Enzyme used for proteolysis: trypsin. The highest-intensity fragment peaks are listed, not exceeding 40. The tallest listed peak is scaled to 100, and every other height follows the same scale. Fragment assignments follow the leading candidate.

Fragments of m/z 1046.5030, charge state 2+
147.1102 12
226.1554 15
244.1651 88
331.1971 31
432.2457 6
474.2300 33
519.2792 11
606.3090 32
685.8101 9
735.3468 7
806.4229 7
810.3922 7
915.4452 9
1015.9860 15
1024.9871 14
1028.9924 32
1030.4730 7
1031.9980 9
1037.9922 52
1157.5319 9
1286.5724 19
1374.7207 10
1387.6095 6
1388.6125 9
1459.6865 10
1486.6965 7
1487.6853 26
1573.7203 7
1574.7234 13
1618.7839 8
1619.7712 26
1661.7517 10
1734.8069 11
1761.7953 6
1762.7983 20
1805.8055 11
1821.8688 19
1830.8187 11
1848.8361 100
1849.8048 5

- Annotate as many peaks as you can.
  147.1102 [y1]; 226.1554 [y2-18]; 244.1651 [y2]; 331.1971 [y3]; 432.2457 [y4]; 474.2300 [b4]; 519.2792 [y5]; 606.3090 [y6]; 806.4229 [y8]; 1037.9922 [parent-17^2]; 1157.5319 [b11]; 1286.5724 [b12]; 1387.6095 [b13]; 1388.6125 [b13 M+1]; 1486.6965 [b14]; 1573.7203 [b15]; 1574.7234 [b15 M+1]; 1618.7839 [y16]; 1761.7953 [b17]; 1830.8187 [b18-18]; 1848.8361 [b18]

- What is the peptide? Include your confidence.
  (ac)-TSSRPGGTGWQETVSSTSPK
Assignment confidence: 0.99

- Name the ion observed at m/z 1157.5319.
  That peak, m/z 1157.5319, is b11: the first 11 residues (TSSRPGGTGWQ), charge 1+.

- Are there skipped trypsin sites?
  No site was missed.

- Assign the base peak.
  For m/z 1848.8361, the assignment is b18: the first 18 residues (TSSRPGGTGWQETVSSTS), charge 1+.